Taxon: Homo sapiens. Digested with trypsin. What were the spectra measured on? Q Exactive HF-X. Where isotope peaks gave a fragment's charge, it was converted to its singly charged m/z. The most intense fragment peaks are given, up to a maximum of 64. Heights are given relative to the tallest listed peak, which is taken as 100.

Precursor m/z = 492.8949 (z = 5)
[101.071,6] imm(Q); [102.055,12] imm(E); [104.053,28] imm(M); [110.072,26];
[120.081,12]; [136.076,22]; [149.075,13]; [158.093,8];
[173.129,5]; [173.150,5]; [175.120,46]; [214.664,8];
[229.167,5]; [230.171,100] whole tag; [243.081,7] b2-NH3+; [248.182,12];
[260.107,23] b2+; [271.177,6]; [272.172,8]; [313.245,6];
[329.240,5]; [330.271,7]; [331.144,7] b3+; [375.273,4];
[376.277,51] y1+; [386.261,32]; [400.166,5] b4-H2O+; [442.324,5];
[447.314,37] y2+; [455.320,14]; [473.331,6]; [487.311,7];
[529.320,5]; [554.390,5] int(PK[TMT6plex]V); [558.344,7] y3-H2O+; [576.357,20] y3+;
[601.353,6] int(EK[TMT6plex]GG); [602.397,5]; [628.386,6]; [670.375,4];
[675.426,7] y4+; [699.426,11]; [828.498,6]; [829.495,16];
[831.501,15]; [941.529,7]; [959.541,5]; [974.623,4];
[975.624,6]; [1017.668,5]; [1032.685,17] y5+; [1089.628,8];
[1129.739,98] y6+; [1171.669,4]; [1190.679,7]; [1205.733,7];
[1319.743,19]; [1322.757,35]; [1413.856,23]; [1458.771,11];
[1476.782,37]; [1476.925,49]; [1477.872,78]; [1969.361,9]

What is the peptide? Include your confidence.
MQASIEK[TMT6plex]GGSLPK[TMT6plex]VEAK[TMT6plex]
Match confidence: 0.99

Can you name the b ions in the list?
b2 and b3.

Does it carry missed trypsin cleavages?
Yes; the enzyme missed 2, after K7 and K13.

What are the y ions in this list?
y1, y2, y3, y4, y5 and y6.

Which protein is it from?
Nucleophosmin (NPM1, P06748), residues 251 to 267.